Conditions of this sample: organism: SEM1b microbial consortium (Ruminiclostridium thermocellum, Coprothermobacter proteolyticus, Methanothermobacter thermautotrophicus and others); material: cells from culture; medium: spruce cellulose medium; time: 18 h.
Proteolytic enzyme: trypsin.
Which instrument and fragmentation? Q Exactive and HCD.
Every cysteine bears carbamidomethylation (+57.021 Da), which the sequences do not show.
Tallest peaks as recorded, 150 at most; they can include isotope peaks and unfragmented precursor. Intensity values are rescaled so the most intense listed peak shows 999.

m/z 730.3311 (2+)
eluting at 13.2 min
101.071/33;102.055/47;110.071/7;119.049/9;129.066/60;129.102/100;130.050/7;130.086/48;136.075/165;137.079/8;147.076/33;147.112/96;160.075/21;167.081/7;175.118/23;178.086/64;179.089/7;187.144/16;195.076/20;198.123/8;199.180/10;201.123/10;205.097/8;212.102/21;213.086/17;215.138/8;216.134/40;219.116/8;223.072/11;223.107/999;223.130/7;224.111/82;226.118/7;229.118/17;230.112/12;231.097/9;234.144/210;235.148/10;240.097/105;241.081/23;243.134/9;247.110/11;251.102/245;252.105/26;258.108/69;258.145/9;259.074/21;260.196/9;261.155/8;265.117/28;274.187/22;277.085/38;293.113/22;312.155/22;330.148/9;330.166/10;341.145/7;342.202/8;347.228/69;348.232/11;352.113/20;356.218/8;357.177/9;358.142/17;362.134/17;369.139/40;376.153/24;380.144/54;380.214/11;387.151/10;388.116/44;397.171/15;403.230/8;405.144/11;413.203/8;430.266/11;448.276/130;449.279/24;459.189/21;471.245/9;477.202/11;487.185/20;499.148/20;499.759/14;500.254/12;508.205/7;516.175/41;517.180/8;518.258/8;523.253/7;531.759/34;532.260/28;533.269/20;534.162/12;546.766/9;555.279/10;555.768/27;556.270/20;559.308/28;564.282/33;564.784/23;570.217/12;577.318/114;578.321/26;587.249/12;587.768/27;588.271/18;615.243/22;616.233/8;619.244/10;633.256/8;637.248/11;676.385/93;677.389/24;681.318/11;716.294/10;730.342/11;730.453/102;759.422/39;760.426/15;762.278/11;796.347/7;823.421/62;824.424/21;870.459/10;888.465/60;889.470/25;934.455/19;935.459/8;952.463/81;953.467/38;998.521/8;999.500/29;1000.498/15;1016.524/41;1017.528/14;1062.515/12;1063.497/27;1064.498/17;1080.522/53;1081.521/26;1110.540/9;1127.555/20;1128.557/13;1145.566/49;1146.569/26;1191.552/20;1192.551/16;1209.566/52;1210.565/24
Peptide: SYEQEM[Oxidation]VETLSK
Conf.: 99%
Mods: oxidation on M6; Chemical formula: C61H98N14O25S; Calculated monoisotopic mass: 1458.6548 Da; Share of listed intensity explained: 77%; Protein: Succinyl-diaminopimelate desuccinylase (COPRO5265_0246, B5Y767); Precursor neutral mass: 1458.648 Da; Residues the ladder does not order: S1-Y2
Annotation:
a2	223.11
b2	251.10
y2	234.14
imm Y	136.08
y4	448.28
y5	577.32
internal EQ-H2O	240.10
y1-H2O	129.10
y1	147.11
y6	676.39
a2 M+1	224.11
y8	952.46
internal EQ	258.11
y3	347.23
y7	823.42
y8-CH4SO	888.47
b3	380.14
y9	1080.52
y10	1209.57
y10-CH4SO	1145.57
y1-NH3	130.09
imm E	102.06
y9-CH4SO	1016.52
y2-H2O	216.13
internal EQE-H2O	369.14
y7-CH4SO	759.42
y8 M+1	953.47
internal EM[Oxidation]	277.09
y9-H2O++	531.76
imm Q	101.07
y9-H2O++ M+1	532.26
internal YE-CO	265.12
y5-H2O	559.31
y9-NH3	1063.50
y5 M+1	578.32
y10-CH4SO M+1	1146.57
b2 M+1	252.11
y9 M+1	1081.52
y8-CH4SO M+1	889.47
internal EM[Oxidation]V	376.15
y4 M+1	449.28
y6 M+1	677.39
y10 M+1	1210.57
internal YE	293.11
internal VET-H2O	312.16
y7 M+1	824.42
internal EM[Oxidation]-H2O	259.07
y10-H2O	1191.55
y8-H2O	934.46
internal VE	229.12
internal ET-H2O	213.09
internal EM[Oxidation]V-H2O	358.14
y9-NH3 M+1	1064.50
b3-H2O	362.13
y10-H2O M+1	1192.55
internal TL-CO	187.14
y7-CH4SO M+1	760.43
y9-CH4SO M+1	1017.53
y9-H2O	1062.52
internal EQ-CO	230.11
b5	637.25
internal QEM[Oxidation]	405.14
internal M[Oxidation]VET	477.20
y4-H2O	430.27
internal M[Oxidation]V	247.11
y3 M+1	348.23
internal VET	330.17
y2 M+1	235.15
internal LS	201.12
internal EQE	387.15
internal ET	231.10
internal M[Oxidation]V-CO	219.12
imm Y M+1	137.08
y8-H2O M+1	935.46
internal TL	215.14
b4	508.21